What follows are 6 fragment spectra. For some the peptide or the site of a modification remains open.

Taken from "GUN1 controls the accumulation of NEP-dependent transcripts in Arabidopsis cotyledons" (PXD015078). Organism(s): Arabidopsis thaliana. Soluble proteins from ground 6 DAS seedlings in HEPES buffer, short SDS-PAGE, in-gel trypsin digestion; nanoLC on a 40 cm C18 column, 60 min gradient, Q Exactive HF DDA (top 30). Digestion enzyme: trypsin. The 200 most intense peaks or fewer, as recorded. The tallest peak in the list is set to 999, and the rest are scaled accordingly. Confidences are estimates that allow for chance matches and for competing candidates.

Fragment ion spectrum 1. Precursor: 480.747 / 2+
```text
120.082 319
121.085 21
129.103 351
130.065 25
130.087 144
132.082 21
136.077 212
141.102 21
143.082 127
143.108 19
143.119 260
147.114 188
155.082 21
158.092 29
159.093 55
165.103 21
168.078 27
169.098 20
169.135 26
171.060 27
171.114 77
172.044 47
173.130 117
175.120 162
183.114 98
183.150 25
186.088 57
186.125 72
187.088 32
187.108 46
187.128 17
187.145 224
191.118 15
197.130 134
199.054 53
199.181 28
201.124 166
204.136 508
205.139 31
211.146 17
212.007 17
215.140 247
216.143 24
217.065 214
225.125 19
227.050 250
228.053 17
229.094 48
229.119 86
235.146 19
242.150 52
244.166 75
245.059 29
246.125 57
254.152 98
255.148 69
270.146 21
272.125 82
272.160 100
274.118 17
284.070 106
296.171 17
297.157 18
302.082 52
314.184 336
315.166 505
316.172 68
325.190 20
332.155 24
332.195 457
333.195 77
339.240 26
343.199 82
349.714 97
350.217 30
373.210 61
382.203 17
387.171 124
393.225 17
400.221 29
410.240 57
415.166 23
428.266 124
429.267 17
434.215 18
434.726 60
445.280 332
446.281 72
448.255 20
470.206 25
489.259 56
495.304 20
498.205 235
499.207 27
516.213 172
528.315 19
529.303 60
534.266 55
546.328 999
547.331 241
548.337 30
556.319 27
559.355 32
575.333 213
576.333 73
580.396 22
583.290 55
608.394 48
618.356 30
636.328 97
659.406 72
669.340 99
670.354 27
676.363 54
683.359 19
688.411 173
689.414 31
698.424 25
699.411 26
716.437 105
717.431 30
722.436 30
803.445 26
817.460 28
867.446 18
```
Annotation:
* 129.103 = y1-H2O
* 130.087 = y1-NH3
* 143.119 = GL-CO internal
* 147.114 = y1
* 158.092 = QG-CO internal
* 171.114 = GL internal
* 186.088 = QG internal
* 186.125 = y2-H2O
* 187.108 = y2-NH3
* 187.128 = y2-H2O isotope
* 187.145 = LT-CO internal
* 197.130 = LT-H2O internal
* 204.136 = y2
* 205.139 = y2 isotope
* 215.140 = LT internal
* 216.143 = LT internal isotope
* 217.065 = a2
* 227.050 = b2-H2O
* 228.053 = b2-H2O isotope
* 242.150 = IQ internal
* 245.059 = b2
* 254.152 = TGL-H2O internal
* 272.160 = TGL internal
* 284.070 = b3-H2O
* 302.082 = b3
* 314.184 = y3-H2O
* 315.166 = y3-NH3
* 316.172 = y3-NH3 isotope
* 325.190 = TIQ-H2O internal
* 332.195 = y3
* 333.195 = y3 isotope
* 343.199 = TIQ internal
* 349.714 = y7-H2O++
* 350.217 = y7-H2O++ isotope
* 373.210 = TGLT internal
* 387.171 = a4
* 400.221 = TIQG internal
* 415.166 = b4
* 445.280 = y4
* 446.281 = y4 isotope
* 498.205 = b5-H2O
* 499.207 = b5-H2O isotope
* 516.213 = b5
* 528.315 = y5-H2O
* 529.303 = y5-NH3
* 546.328 = y5
* 547.331 = y5 isotope
* 548.337 = y5 2nd isotope
* 659.406 = y6
* 698.424 = y7-H2O
* 699.411 = y7-NH3
* 716.437 = y7
Best candidate: C[Pyro-carbamidomethyl]TGLTIQGK, 75%
Neutral mass: 959.479 Da

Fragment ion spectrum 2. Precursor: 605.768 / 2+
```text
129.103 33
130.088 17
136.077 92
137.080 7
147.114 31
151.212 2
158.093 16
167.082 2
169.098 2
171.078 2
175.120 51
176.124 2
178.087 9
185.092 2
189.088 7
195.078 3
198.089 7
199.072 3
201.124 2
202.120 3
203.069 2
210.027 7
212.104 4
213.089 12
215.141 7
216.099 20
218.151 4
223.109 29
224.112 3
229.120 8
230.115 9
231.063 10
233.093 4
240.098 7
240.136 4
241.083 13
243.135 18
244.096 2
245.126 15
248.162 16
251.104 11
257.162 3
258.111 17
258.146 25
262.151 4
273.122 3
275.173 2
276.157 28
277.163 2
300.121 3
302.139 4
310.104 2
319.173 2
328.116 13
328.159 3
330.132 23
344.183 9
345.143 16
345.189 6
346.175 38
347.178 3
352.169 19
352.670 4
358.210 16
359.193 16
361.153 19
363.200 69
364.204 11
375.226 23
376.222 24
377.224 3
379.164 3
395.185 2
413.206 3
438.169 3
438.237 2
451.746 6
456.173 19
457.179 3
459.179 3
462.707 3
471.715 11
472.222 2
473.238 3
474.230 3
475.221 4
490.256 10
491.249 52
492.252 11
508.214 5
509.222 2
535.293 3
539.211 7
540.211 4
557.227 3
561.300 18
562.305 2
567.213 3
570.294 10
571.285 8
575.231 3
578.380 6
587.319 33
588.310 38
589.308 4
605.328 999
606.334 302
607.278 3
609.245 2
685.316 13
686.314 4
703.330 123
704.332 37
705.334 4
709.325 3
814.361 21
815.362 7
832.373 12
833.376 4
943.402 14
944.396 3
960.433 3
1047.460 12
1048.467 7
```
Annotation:
* 129.103 = y1-H2O
* 130.088 = y1-NH3
* 136.077 = immonium Y
* 137.080 = immonium Y isotope
* 147.114 = y1
* 185.092 = PD-CO internal
* 198.089 = SQ-H2O internal
* 202.120 = QT-CO internal
* 203.069 = DN[Deamidated]-CO internal
* 212.104 = QT-H2O internal
* 213.089 = PD internal
* 216.099 = SQ internal
* 223.109 = a2
* 224.112 = a2 isotope
* 230.115 = QT internal
* 231.063 = DN[Deamidated] internal
* 233.093 = b2-H2O
* 240.098 = QE-H2O internal
* 244.096 = N[Deamidated]Q internal
* 248.162 = y2
* 251.104 = b2
* 258.111 = QE internal
* 328.116 = PDN[Deamidated] internal
* 345.143 = SQE internal
* 352.169 = y6++
* 352.670 = y6++ isotope
* 358.210 = y3-H2O
* 359.193 = y3-NH3
* 361.153 = b3-H2O
* 376.222 = y3
* 377.224 = y3 isotope
* 379.164 = b3
* 456.173 = PDN[Deamidated]Q internal
* 457.179 = PDN[Deamidated]Q internal isotope
* 471.715 = y8-H2O++
* 473.238 = y4-H2O
* 491.249 = y4
* 492.252 = y4 isotope
* 557.227 = PDN[Deamidated]QT internal
* 685.316 = y6-H2O
* 686.314 = y6-H2O isotope
* 703.330 = y6
* 704.332 = y6 isotope
* 705.334 = y6 2nd isotope
* 814.361 = y7-H2O
* 815.362 = y7-H2O isotope
* 832.373 = y7
* 833.376 = y7 isotope
* 943.402 = y8-NH3
* 960.433 = y8
* 1047.460 = y9
* 1048.467 = y9 isotope
Best candidate: YSQEPDN[Deamidated]QTK, 98%
Bonds covered: 8 of 9
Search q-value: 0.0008
Neutral mass: 1209.521 Da
Residues whose order the peaks leave open: P5-D6

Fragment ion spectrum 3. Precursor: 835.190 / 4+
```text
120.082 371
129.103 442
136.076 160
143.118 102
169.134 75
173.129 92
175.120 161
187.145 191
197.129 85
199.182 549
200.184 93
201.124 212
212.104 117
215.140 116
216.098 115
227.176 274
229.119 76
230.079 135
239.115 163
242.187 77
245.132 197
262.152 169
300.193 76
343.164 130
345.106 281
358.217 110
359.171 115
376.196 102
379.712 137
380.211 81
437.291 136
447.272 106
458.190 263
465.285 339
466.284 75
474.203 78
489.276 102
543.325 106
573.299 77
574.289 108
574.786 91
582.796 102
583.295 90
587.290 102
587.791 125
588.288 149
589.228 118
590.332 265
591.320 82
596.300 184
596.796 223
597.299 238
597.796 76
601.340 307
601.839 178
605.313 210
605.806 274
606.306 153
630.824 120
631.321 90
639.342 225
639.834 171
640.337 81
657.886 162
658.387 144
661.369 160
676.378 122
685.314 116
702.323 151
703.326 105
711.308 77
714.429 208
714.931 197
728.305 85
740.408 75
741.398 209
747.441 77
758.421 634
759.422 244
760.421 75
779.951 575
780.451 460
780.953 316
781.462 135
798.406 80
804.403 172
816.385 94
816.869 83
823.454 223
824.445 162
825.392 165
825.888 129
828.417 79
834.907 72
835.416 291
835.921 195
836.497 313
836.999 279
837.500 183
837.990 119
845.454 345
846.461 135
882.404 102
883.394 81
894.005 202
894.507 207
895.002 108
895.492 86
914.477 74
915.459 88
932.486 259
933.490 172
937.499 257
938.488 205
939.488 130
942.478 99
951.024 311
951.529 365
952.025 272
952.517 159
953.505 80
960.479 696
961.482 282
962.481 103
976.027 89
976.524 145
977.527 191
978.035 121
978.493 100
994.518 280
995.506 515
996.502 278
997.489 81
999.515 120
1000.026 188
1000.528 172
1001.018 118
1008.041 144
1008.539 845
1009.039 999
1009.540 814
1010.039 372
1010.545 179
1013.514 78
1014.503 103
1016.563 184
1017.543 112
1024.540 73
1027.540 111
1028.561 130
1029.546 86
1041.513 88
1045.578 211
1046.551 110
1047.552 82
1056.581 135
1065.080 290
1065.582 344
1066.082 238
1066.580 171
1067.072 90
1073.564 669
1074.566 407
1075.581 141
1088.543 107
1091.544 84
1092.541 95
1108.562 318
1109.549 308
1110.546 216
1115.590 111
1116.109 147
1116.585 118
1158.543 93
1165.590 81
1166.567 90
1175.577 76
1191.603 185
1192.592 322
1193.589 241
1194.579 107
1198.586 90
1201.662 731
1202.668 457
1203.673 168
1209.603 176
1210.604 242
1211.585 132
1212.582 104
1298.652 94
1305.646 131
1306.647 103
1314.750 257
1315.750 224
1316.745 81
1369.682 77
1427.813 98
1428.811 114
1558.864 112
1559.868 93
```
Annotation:
* 120.082 = immonium F
* 175.120 = y1
* 187.145 = IT-CO internal
* 197.129 = IT-H2O internal
* 199.182 = a2
* 200.184 = a2 isotope
* 201.124 = LD-CO internal
* 212.104 = PN internal
* 215.140 = IT internal
* 216.098 = NT internal
* 227.176 = b2
* 229.119 = LD internal
* 230.079 = DN internal
* 239.115 = TH internal
* 242.187 = IK internal
* 245.132 = IM internal
* 262.152 = y2
* 343.164 = LDN internal
* 345.106 = DND internal
* 358.217 = IML internal
* 359.171 = y3-NH3
* 376.196 = y3
* 379.712 = y7++
* 380.211 = y7++ isotope
* 437.291 = a4
* 447.272 = b4-H2O
* 458.190 = LDND internal
* 465.285 = b4
* 466.284 = b4 isotope
* 474.203 = NDIM internal
* 489.276 = y4
* 573.299 = y5-NH3
* 590.332 = y5
* 596.300 = b11-H2O++
* 596.796 = b11-NH3++
* 597.299 = b11-NH3++ isotope
* 597.796 = b11-NH3++ 2nd isotope
* 601.340 = y11++
* 601.839 = y11++ isotope
* 605.313 = b11++
* 657.886 = y12++
* 658.387 = y12++ isotope
* 661.369 = y6
* 676.378 = b6
* 714.429 = y13++
* 714.931 = y13++ isotope
* 740.408 = y7-H2O
* 741.398 = y7-NH3
* 758.421 = y7
* 759.422 = y7 isotope
* 760.421 = y7 2nd isotope
* 779.951 = y14++
* 780.451 = y14++ isotope
* 780.953 = y14++ 2nd isotope
* 823.454 = b7
* 825.392 = b15-NH3++
* 825.888 = b15-NH3++ isotope
* 828.417 = y8-NH3
* 845.454 = y8
* 846.461 = y8 isotope
* 894.005 = y16++
* 894.507 = y16++ isotope
* 895.002 = y16++ 2nd isotope
* 937.499 = b8
* 942.478 = y9-H2O
* 951.024 = y17++
* 951.529 = y17++ isotope
* 952.025 = y17++ 2nd isotope
* 960.479 = y9
* 961.482 = y9 isotope
* 962.481 = y9 2nd isotope
* 976.524 = b9-H2O
* 994.518 = b9
* 999.515 = y18-H2O++
* 1000.026 = y18-NH3++
* 1000.528 = y18-NH3++ isotope
* 1008.539 = y18++
* 1009.039 = y18++ isotope
* 1009.540 = y18++ 2nd isotope
* 1010.039 = y18++ 3rd isotope
* 1056.581 = y19-NH3++
* 1065.080 = y19++
* 1065.582 = y19++ isotope
* 1066.082 = y19++ 2nd isotope
* 1066.580 = y19++ 3rd isotope
* 1073.564 = y10
* 1074.566 = y10 isotope
* 1091.544 = b10-NH3
* 1092.541 = b10-NH3 isotope
* 1108.562 = b10
* 1115.590 = y20++
* 1191.603 = b11-H2O
* 1192.592 = b11-NH3
* 1193.589 = b11-NH3 isotope
* 1201.662 = y11
* 1202.668 = y11 isotope
* 1203.673 = y11 2nd isotope
* 1209.603 = b11
* 1210.604 = b11 isotope
* 1305.646 = b12-NH3
* 1306.647 = b12-NH3 isotope
* 1314.750 = y12
* 1315.750 = y12 isotope
* 1316.745 = y12 2nd isotope
* 1427.813 = y13
* 1428.811 = y13 isotope
* 1558.864 = y14
* 1559.868 = y14 isotope
Best candidate: IITHPNFNGNTLDNDIMLIKLS[Formyl]SPATLNSR, 90%
Bonds covered: 25 of 29
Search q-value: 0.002
From protein: Trypsin (P00761)
Residues: 78-107
Neutral mass: 3336.731 Da
Residues whose order the peaks leave open: T3-H4, P5-N6, D15-I16

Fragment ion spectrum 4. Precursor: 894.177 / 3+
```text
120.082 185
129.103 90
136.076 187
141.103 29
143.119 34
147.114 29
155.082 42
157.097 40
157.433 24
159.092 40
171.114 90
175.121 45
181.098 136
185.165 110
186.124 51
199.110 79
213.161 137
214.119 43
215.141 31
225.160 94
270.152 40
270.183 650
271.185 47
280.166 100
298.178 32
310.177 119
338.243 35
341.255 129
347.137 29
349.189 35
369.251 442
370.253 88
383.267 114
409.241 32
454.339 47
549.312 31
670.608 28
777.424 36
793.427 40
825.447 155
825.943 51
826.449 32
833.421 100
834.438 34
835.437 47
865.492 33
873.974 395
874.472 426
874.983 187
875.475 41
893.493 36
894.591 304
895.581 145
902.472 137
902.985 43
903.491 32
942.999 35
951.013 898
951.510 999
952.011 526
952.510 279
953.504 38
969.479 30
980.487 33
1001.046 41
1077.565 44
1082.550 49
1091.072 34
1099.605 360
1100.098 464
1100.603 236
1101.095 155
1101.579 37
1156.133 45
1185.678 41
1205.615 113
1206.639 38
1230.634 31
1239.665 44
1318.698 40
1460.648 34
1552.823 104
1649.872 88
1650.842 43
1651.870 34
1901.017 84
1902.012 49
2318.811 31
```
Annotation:
* 120.082 = immonium F
* 129.103 = a2
* 143.119 = VA-CO internal
* 155.082 = PG internal
* 157.097 = b2
* 171.114 = VA internal
* 175.121 = y1
* 181.098 = PT-H2O internal
* 185.165 = VL-CO internal
* 186.124 = NV-CO internal
* 199.110 = PT internal
* 213.161 = VL internal
* 214.119 = NV internal
* 270.183 = b3
* 271.185 = b3 isotope
* 280.166 = PTV-H2O internal
* 298.178 = PTV internal
* 341.255 = a4
* 349.189 = PGPP internal
* 369.251 = b4
* 370.253 = b4 isotope
* 793.427 = y7
* 825.447 = y15++
* 825.943 = y15++ isotope
* 826.449 = y15++ 2nd isotope
* 873.974 = y16++
* 874.472 = y16++ isotope
* 902.472 = y17++
* 951.013 = y18++
* 951.510 = y18++ isotope
* 952.011 = y18++ 2nd isotope
* 952.510 = y18++ 3rd isotope
* 1077.565 = y10
* 1091.072 = y21-NH3++
* 1099.605 = y21++
* 1100.098 = y21++ isotope
* 1100.603 = y21++ 2nd isotope
* 1101.095 = y21++ 3rd isotope
* 1156.133 = y22++
* 1205.615 = y11
* 1318.698 = y12
* 1552.823 = y14
* 1649.872 = y15
* 1901.017 = y18
* 1902.012 = y18 isotope
Best candidate: GVLVIPTVPGPPPHLQANVAALESFR as its M+1 isotope, 99%
Bonds covered: 14 of 25
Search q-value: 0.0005
From protein: Amidase 1 (AMI1, Q9FR37)
Residues: 345-370
Neutral mass: 2679.509 Da (M+1 peak)
Residues whose order the peaks leave open: G1-V2, P6-V8, P13-H14, A17-V19, A20-F25

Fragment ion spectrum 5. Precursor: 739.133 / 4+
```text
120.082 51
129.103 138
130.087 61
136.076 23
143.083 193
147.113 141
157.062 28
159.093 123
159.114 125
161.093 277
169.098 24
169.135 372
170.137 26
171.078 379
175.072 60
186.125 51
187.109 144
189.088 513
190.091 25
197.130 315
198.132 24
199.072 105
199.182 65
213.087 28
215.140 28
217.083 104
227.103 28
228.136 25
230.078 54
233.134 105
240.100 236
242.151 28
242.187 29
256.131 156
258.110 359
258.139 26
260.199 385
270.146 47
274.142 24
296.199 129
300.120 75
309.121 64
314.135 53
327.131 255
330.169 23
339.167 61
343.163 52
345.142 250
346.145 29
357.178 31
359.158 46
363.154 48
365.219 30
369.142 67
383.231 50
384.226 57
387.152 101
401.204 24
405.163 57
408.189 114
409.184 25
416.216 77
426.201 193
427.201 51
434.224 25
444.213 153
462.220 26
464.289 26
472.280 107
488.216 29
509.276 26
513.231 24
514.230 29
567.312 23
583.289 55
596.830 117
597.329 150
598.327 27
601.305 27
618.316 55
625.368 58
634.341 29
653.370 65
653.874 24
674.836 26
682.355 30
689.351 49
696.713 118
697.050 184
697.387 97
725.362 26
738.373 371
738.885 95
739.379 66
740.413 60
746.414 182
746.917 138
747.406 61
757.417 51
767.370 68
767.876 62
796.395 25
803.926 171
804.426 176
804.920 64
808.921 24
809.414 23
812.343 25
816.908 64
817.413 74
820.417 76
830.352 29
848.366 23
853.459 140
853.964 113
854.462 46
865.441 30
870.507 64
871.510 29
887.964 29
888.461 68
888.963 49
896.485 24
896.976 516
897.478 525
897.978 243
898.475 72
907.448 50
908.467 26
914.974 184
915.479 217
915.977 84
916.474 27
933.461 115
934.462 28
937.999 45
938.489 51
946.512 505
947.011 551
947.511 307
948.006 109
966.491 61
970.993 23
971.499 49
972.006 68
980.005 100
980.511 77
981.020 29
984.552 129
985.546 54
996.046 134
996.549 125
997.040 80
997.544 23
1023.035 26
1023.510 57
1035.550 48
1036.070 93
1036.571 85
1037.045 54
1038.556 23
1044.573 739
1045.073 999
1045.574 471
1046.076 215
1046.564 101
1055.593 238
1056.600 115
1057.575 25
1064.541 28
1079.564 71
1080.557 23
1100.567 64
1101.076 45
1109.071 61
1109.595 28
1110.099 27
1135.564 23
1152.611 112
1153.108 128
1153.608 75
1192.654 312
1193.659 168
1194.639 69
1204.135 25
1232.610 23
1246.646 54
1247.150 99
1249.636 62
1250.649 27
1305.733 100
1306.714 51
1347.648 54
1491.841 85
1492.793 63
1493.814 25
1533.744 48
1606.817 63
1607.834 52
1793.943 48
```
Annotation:
* 129.103 = y1-H2O
* 130.087 = y1-NH3
* 147.113 = y1
* 157.062 = SS-H2O internal
* 159.093 = immonium W
* 159.114 = SV-CO internal
* 161.093 = a2
* 169.098 = SV-H2O internal
* 169.135 = PV-CO internal
* 170.137 = PV-CO internal isotope
* 171.078 = b2-H2O
* 175.072 = SS internal
* 187.109 = SV internal
* 189.088 = b2
* 190.091 = b2 isotope
* 197.130 = PV internal
* 198.132 = PV internal isotope
* 199.072 = SE-H2O internal
* 213.087 = PD internal
* 217.083 = SE internal
* 227.103 = EP internal
* 228.136 = NL internal
* 242.187 = y2-H2O
* 256.131 = SSV-H2O internal
* 258.110 = b3-H2O
* 260.199 = y2
* 274.142 = SSV internal
* 296.199 = PVV internal
* 314.135 = SEP internal
* 345.142 = b4-H2O
* 346.145 = b4-H2O isotope
* 363.154 = b4
* 383.231 = PVVS internal
* 401.204 = VSVD internal
* 405.163 = STSE internal
* 434.224 = a5
* 444.213 = b5-H2O
* 462.220 = b5
* 472.280 = y4
* 488.216 = SVDW internal
* 596.830 = y10++
* 597.329 = PVVSVD internal
* 598.327 = PVVSVD internal isotope
* 653.370 = y11++
* 653.874 = y11++ isotope
* 696.713 = y18+++
* 697.050 = y18+++ isotope
* 697.387 = y18+++ 2nd isotope
* 746.414 = y12++
* 746.917 = y12++ isotope
* 757.417 = y6
* 803.926 = y13++
* 804.426 = y13++ isotope
* 848.366 = b9-H2O
* 853.459 = y14++
* 853.964 = y14++ isotope
* 854.462 = y14++ 2nd isotope
* 870.507 = y7
* 871.510 = y7 isotope
* 887.964 = y15-H2O++
* 888.461 = y15-NH3++
* 888.963 = y15-NH3++ isotope
* 896.976 = y15++
* 897.478 = y15++ isotope
* 897.978 = y15++ 2nd isotope
* 898.475 = y15++ 3rd isotope
* 937.999 = y16-NH3++
* 946.512 = y16++
* 947.011 = y16++ isotope
* 947.511 = y16++ 2nd isotope
* 948.006 = y16++ 3rd isotope
* 984.552 = y8
* 996.046 = y17++
* 996.549 = y17++ isotope
* 1035.550 = y18-H2O++
* 1036.070 = y18-NH3++
* 1036.571 = y18-NH3++ isotope
* 1038.556 = y9-NH3
* 1044.573 = y18++
* 1045.073 = y18++ isotope
* 1045.574 = y18++ 2nd isotope
* 1046.076 = y18++ 3rd isotope
* 1055.593 = y9
* 1056.600 = y9 isotope
* 1100.567 = y19-NH3++
* 1101.076 = y19-NH3++ isotope
* 1152.611 = y20++
* 1153.108 = y20++ isotope
* 1153.608 = y20++ 2nd isotope
* 1192.654 = y10
* 1193.659 = y10 isotope
* 1232.610 = b23-H2O++
* 1246.646 = y22++
* 1247.150 = y22++ isotope
* 1305.733 = y11
Best candidate: STSSVSTSEPVVSVDWLHANLREPDLK, 99%
Bonds covered: 20 of 26
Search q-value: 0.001
Neutral mass: 2952.503 Da
Residues whose order the peaks leave open: S1-T2, S6-T7, S8-E9, R22-E23, P24-D25

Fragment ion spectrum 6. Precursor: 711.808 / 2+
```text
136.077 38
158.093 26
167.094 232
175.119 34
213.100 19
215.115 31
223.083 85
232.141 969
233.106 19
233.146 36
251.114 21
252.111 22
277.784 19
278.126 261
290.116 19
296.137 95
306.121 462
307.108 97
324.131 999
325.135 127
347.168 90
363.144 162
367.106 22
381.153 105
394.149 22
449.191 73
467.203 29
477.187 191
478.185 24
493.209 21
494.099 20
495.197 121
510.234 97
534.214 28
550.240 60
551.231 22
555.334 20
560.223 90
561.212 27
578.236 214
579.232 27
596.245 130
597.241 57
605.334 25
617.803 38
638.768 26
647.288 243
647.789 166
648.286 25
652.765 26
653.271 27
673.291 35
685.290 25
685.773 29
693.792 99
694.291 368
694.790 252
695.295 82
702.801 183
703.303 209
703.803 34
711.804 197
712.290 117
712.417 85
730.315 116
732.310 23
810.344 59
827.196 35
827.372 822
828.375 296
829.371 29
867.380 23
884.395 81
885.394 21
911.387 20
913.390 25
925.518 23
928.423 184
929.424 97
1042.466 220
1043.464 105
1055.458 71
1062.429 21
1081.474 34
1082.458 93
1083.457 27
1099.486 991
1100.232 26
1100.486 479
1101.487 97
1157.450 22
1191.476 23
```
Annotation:
* 136.077 = immonium Y
* 158.093 = y1-NH3
* 175.119 = y1
* 215.115 = y2-NH3
* 232.141 = y2
* 233.146 = y2 isotope
* 252.111 = H[Carbamidomethyl]G internal
* 296.137 = a2
* 306.121 = b2-H2O
* 324.131 = b2
* 325.135 = b2 isotope
* 347.168 = y3
* 363.144 = b3-H2O
* 381.153 = b3
* 467.203 = a4
* 477.187 = b4-H2O
* 493.209 = y4-NH3
* 495.197 = b4
* 510.234 = y4
* 550.240 = y10++
* 578.236 = b5-H2O
* 596.245 = b5
* 638.768 = y11-NH3++
* 647.288 = y11++
* 647.789 = y11++ isotope
* 648.286 = y11++ 2nd isotope
* 673.291 = y5
* 702.801 = prec-H2O++
* 703.303 = prec-NH3++
* 703.803 = prec-NH3++ isotope
* 711.804 = prec++
* 730.315 = y6
* 732.310 = b7-H2O
* 810.344 = y7-NH3
* 827.372 = y7
* 828.375 = y7 isotope
* 829.371 = y7 2nd isotope
* 885.394 = a8
* 911.387 = y8-NH3
* 913.390 = b8
* 928.423 = y8
* 929.424 = y8 isotope
* 1042.466 = y9
* 1043.464 = y9 isotope
* 1081.474 = y10-H2O
* 1082.458 = y10-NH3
* 1083.457 = y10-NH3 isotope
* 1099.486 = y10
* 1100.486 = y10 isotope
* 1101.487 = y10 2nd isotope
* 1191.476 = b10
Best candidate: EH[Carbamidomethyl]GNTPGYYDGR, 70%
Neutral mass: 1421.601 Da